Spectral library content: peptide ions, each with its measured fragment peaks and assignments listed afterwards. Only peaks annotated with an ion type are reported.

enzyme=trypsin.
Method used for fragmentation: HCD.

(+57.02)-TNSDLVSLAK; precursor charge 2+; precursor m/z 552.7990
84.081 / 38 imm(K-NH3)
86.096 / 60 imm(L/I)
87.055 / 12 imm(N)
88.039 / 2 imm(D)
129.102 / 43 y1-H2O
130.086 / 28 y1-NH3
131.081 / 100 a1
147.113 / 36 y1
200.139 / 11 y2-H2O
201.123 / 16 y2-NH3
218.149 / 40 y2
245.125 / 3 a2
255.108 / 7 b2-H2O
256.092 / 5 b2-NH3
272.160 / 5 int. SLA
273.119 / 28 b2
282.180 / 10 int. LVS-H2O
300.190 / 4 int. LVS
316.151 / 6 int. SDL
331.233 / 11 y3
360.152 / 4 b3
371.229 / 3 int. VSLA
415.217 / 3 int. SDLV
418.265 / 51 y4
458.151 / 11 b4-NH3
475.177 / 8 b4
517.334 / 28 y5
571.235 / 3 b5-NH3
630.418 / 21 y6
745.445 / 11 y7
832.475 / 13 y8
946.513 / 3 y9
Confidence in the match: 0.90

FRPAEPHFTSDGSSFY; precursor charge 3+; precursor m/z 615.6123
136.075 / 100 imm(Y)
182.080 / 72 y1
287.148 / 26 b2-NH3
304.178 / 16 b2
329.148 / 25 y2
418.212 / 37 b7^2
491.746 / 23 b8^2
542.269 / 19 b9^2
573.315 / 11 a5
576.783 / 11 b10-H2O^2
585.788 / 10 b10^2
601.305 / 52 b5
643.294 / 31 b11^2
671.809 / 23 b12^2
706.318 / 32 b13-H2O^2
749.834 / 33 b14-H2O^2
807.422 / 10 a7
835.417 / 26 b7
982.478 / 10 b8
Confidence in the match: 0.99